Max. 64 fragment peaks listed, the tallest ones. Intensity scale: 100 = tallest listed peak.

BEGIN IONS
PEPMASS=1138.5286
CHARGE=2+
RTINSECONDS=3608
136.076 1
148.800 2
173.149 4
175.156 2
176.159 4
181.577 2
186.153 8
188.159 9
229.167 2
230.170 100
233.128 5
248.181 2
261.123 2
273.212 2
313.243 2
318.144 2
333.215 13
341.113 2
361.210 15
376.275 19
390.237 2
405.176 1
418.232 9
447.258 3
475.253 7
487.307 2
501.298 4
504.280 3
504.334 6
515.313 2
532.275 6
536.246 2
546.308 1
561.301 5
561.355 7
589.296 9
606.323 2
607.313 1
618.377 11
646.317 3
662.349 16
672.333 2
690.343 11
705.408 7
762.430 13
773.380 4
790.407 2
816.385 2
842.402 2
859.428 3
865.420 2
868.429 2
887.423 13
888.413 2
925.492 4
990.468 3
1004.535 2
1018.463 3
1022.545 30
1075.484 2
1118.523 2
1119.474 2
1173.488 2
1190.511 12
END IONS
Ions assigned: {"136.076": "immonium Y", "230.170": "cleaved tag", "233.128": "internal-PY-CO", "261.123": "internal-PY", "318.144": "internal-PYG", "333.215": "a1", "361.210": "b1", "376.275": "y1", "390.237": "a2", "405.176": "internal-PYGS", "418.232": "b2", "447.258": "a3", "475.253": "b3", "487.307": "y2-NH3", "504.280": "a4", "504.334": "y2", "532.275": "b4", "561.301": "a5", "561.355": "y3", "589.296": "b5", "618.377": "y4", "662.349": "a6", "672.333": "b6-H2O", "690.343": "b6", "705.408": "y5", "762.430": "y6", "925.492": "y7", "1004.535": "y8-H2O", "1018.463": "b9-CH4SO", "1022.545": "y8", "1075.484": "b10-CH4SO", "1190.511": "b11-CH4SO"}
First choice: [TMT6plex]-MGGGGTMNM[Oxidation]GDPYGSGGQK[TMT6plex] (uncertain); [TMT6plex]-MGGGGTM[Oxidation]NMGDPYGSGGQK[TMT6plex] (uncertain)
Source protein: Splicing factor, proline- and glutamine-rich (Sfpq, Q8VIJ6) | Protein positions: 604-622 | Observed mass: 2275.043 Da

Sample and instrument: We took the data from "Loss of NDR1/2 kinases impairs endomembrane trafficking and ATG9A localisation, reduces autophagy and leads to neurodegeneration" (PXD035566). The sample was prepared from Mus musculus. Conditions of this sample: strain: C57BL/6J background; material: hippocampus; time: postnatal day 20; extract: total proteome (phospho-enrichment flow-through), high-pH reversed-phase fraction; tmt mix: 5 control and 5 Ndr1/2 double knockout hippocampi; fraction: high-pH fraction 4. Proteolysis was carried out with trypsin. MS instrument: Orbitrap Eclipse | fragmentation: HCD.